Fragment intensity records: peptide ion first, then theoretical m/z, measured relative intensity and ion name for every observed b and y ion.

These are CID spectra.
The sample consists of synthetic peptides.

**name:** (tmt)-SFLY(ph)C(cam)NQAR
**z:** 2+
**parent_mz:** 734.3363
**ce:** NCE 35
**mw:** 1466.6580
Ion m/z    RA         label
--------------------------------
246.156    10         y2
317.202    37         b1
374.215    14         y3
446.163    9          y6^2
464.271    60         b2
488.258    12         y4
576.239    6          y8^2
577.355    65         b3
648.288    38         y5
820.384    65         b4
891.318    47         y6
980.415    16         b5
1004.402   100        y7
1094.458   32         b6
1151.470   71         y8
1222.516   46         b7
1293.554   63         b8
END

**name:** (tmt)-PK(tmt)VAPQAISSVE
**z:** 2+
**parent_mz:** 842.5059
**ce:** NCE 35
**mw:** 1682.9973
Ion m/z    RA         label
--------------------------------
534.277    1          y5
540.352    32         b6^2
575.871    91         b7^2
605.314    2          y6
632.413    100        b8^2
675.929    64         b9^2
684.481    7          b2
719.445    29         b10^2
733.373    2          y7
768.979    22         b11^2
783.549    21         b3
830.425    7          y8
854.586    35         b4
901.463    3          y9
1079.698   7          b6
1150.735   9          b7
1263.819   10         b8
1350.851   2          b9
1437.883   1          b10
END

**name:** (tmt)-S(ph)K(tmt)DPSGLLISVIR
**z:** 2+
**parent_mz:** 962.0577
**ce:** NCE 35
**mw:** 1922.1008
Ion m/z    RA         label
--------------------------------
474.303    5          y4
587.388    3          y5
700.472    3          y6
754.426    1          b2
763.977    7          y12^2
768.926    2          b10^2
813.556    2          y7
818.460    2          b11^2
869.453    28         b3
870.577    12         y8
875.002    3          b12^2
1054.662   100        y10
1169.689   4          y11
1449.812   2          b9
1526.947   2          y12
1748.996   1          b12
END

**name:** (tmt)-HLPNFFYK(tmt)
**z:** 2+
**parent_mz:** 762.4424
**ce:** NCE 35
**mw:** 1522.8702
Ion m/z    RA         label
--------------------------------
367.229    26         b1
376.276    11         y1
480.313    37         b2
539.339    5          y2
577.366    2          b3
579.331    1          y7^2
686.407    5          y3
691.409    8          b4
833.476    6          y4
838.477    1          b5
947.519    5          y5
985.546    3          b6
1044.572   100        y6
1148.609   6          b7
1157.656   18         y7
END

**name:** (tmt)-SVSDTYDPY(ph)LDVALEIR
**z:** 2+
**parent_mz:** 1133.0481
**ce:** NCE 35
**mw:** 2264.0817
Ion m/z    RA         label
--------------------------------
416.271    2          b2
417.246    1          y3
464.777    2          y8^2
503.303    2          b3
530.330    2          y4
601.367    11         y5
618.330    18         b4
634.818    9          y10^2
692.331    1          y11^2
700.435    20         y6
719.377    4          b5
815.462    5          y7
881.900    1          y14^2
882.441    9          b6
928.546    3          y8
974.951    2          y16^2
997.468    100        b7
1094.520   5          b8
1171.576   4          y9
1268.629   94         y10
1383.656   7          y11
1450.634   2          b10
1546.719   2          y12
1565.661   8          b11
1647.767   10         y13
1664.729   3          b12
1735.766   1          b13
1848.851   2          b14
1849.826   3          y15
1977.893   2          b15
END

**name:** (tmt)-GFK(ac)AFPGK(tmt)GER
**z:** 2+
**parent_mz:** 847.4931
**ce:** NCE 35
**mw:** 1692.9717
Ion m/z    RA         label
--------------------------------
287.192    8          b1
361.183    3          y3
434.260    15         b2
436.761    2          y6^2
460.266    1          b6^2
510.295    2          y7^2
545.814    4          y8^2
604.366    60         b3
630.867    7          y9^2
667.405    14         b8^2
675.403    70         b4
695.916    5          b9^2
704.401    17         y10^2
718.441    6          y4
760.437    39         b10^2
775.462    12         y5
822.471    77         b5
872.515    100        y6
919.524    2          b6
976.545    3          b7
1019.584   41         y7
1090.621   48         y8
1260.726   20         y9
1333.803   6          b8
1390.825   3          b9
1407.795   11         y10
1519.867   29         b10
END

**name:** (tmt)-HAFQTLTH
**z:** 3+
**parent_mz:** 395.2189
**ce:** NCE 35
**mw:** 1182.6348
Ion m/z    RA         label
--------------------------------
156.077    39         y1
184.118    4          b1^2
219.637    17         b2^2
236.132    3          y4^2
257.124    19         y2
293.171    55         b3^2
300.161    10         y5^2
357.200    94         b4^2
367.229    52         b1
370.208    19         y3
373.695    25         y6^2
407.724    26         b5^2
409.214    6          y7^2
438.266    100        b2
464.266    9          b6^2
471.256    85         y4
514.790    25         b7^2
585.335    51         b3
599.315    54         y5
713.393    6          b4
746.383    4          y6
814.441    1          b5
END

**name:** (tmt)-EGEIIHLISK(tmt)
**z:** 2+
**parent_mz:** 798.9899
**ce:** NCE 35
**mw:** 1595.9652
Ion m/z    RA         label
--------------------------------
359.213    15         b1
376.276    28         y1
413.771    1          y5^2
416.234    8          b2
454.756    8          b6^2
463.308    72         y2
511.298    4          b7^2
545.277    71         b3
576.392    78         y3
591.376    1          y8^2
611.356    2          b9^2
619.887    6          y9^2
658.361    71         b4
689.476    61         y4
771.445    100        b5
826.535    92         y5
908.504    66         b6
939.619    55         y6
1021.588   58         b7
1052.703   39         y7
1134.672   52         b8
1181.745   5          y8
1221.704   10         b9
1238.767   27         y9
END

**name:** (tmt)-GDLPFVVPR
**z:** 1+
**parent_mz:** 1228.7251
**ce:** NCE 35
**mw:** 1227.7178
Ion m/z    RA         label
--------------------------------
402.219    3          b2
515.303    4          b3
617.377    1          y5
714.430    6          y6
759.424    8          b5
827.514    100        y7
858.492    16         b6
942.541    2          y8
957.561    20         b7
1054.613   2          b8
END